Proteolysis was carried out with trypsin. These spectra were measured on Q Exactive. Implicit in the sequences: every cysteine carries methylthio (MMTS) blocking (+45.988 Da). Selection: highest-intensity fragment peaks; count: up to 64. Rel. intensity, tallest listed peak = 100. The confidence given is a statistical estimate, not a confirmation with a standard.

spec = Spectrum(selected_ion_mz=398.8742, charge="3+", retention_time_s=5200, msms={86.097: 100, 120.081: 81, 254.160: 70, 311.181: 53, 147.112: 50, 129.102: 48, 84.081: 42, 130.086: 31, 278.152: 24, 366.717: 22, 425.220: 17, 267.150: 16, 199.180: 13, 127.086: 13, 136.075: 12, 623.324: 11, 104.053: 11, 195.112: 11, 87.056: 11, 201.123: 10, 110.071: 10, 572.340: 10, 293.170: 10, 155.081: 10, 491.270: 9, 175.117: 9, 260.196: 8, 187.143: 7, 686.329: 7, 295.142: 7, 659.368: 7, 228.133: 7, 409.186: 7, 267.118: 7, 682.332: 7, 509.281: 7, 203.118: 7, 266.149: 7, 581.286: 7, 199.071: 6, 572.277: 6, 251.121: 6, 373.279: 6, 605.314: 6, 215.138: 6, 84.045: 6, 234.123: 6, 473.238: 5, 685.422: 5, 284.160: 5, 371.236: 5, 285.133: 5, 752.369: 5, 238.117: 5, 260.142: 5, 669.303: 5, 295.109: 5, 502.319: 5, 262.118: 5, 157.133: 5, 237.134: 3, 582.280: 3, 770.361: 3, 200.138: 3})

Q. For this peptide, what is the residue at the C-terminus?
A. Lysine, K.

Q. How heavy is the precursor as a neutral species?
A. It is 1193.601 Da, since (m/z − 1.00728) × 3 gives that value.

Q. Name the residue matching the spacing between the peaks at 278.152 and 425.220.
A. They sit 147.068 apart, and that matches phenylalanine (F) (residue mass 147.068).

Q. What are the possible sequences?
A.
#1 RPGPTNFFMK (near certain)

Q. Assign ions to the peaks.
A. 84.081 K-NH3 immonium, 87.056 N immonium, 104.053 M immonium, 120.081 F immonium, 127.086 int(PG-CO), 129.102 y1-H2O+, 130.086 y1-NH3+, 147.112 y1+, 155.081 int(PG), 234.123 int(NF-CO), 237.134 b2-NH3+, 254.160 b2+, 260.142 y2-H2O+, 262.118 int(NF), 267.150 int(FF-CO), 278.152 y2+, 293.170 b3-H2O+, 295.142 int(FF), 311.181 b3+, 409.186 int(NFF), 425.220 y3+, 491.270 b5-H2O+, 509.281 b5+, 605.314 b6-H2O+, 623.324 b6+, 669.303 y5-NH3+, 686.329 y5+

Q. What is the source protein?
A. Putative aldehyde dehydrogenase-like protein YHR039C (MSC7, P38694), residues 217 to 226.

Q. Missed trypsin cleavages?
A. Missed cleavages: none.

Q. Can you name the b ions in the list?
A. b2, b3, b5 and b6.

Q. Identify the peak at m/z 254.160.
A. You are looking at b2+ at m/z 254.160, which corresponds to the first 2 residues (RP), charge 1+.